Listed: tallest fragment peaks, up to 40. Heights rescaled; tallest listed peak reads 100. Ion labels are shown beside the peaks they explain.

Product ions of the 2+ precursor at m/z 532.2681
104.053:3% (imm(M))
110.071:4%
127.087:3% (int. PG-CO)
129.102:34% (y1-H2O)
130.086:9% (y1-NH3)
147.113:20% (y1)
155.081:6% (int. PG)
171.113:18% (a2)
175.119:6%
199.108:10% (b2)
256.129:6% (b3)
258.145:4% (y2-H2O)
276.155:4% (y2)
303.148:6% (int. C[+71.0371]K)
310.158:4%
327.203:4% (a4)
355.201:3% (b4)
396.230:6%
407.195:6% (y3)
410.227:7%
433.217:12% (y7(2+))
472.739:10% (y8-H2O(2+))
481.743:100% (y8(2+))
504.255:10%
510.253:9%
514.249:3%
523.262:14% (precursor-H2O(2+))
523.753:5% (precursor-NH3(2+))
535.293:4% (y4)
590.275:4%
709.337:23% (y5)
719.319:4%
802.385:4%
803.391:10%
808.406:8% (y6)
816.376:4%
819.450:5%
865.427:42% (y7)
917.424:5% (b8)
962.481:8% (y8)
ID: TPGVC[+71.0371]KMEK
ID confidence: high
Elemental formula: C44H78N12O14S2 | Monoisotopic mass: 1062.5202 Da | Error: +1.4 ppm | Matched intensity: 82% | Bond coverage: 8 of 8 | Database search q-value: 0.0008 | Source protein: Uncharacterized protein (Amuc_1599, B2ULN2) | Organism: Akkermansia muciniphila | Precursor neutral mass: 1062.522 Da

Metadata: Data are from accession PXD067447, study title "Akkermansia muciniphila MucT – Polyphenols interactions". The sample comes from Akkermansia muciniphila ATCC BAA-835. Sample details: strain: MucT (ATCC BAA-835); material: cells; medium: basal medium; treatment: vehicle control; time: 21 h. For digestion, trypsin was used. Instrument: Orbitrap Exploris 480 (fragmentation by HCD).